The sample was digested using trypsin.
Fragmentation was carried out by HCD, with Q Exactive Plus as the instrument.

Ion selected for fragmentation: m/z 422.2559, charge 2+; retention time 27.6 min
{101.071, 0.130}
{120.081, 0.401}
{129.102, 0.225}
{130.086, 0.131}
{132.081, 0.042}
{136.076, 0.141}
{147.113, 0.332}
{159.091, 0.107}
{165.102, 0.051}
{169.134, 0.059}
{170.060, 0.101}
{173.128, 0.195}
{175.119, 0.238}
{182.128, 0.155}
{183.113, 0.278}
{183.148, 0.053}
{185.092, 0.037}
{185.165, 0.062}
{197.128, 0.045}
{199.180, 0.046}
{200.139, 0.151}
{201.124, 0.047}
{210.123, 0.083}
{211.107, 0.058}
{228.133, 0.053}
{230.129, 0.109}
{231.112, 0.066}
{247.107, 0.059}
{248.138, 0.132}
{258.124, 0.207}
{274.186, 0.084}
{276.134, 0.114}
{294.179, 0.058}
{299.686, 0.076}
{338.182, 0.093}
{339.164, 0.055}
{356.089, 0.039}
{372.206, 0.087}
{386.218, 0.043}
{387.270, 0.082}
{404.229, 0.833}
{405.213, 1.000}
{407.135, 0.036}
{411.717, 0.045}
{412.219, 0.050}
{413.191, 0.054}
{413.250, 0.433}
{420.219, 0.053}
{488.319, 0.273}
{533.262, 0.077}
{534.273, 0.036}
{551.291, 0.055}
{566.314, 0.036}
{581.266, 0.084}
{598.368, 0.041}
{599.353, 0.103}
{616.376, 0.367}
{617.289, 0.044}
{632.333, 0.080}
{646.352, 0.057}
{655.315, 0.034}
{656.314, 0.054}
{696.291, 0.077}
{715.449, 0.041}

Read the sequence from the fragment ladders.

The precursor's neutral mass is 842.497 Da, given m/z 422.2559 and charge 2+.

y series (read from the C-terminus; start 19.018, water plus a proton):
y1 175.119: +156.101 = R
y2 274.186: +99.067 = V
y3 387.270: +113.084 = L/I
y4 488.319: +101.049 = T
y5 616.376: +128.057 = Q
y6 715.449: +99.073 = V
Final y -> MH+: 128.06 = Q

The matched peptide is QVQTLVR, calculated mass 842.497 Da. The ladders do not distinguish L from I.

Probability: 0.99
Peak labels: {"precursor-H2O 2+": 413.250, "y5": 616.376, "y4": 488.319, "y1": 175.119, "a2": 200.139, "a1": 101.071, "y5-NH3": 599.353, "b3-H2O": 338.182, "y2": 274.186, "b2-H2O": 210.123, "y3": 387.270, "y5-H2O 2+": 299.686, "b2-NH3": 211.107, "b3-NH3": 339.164, "b2": 228.133, "y5-H2O": 598.368, "y6": 715.449}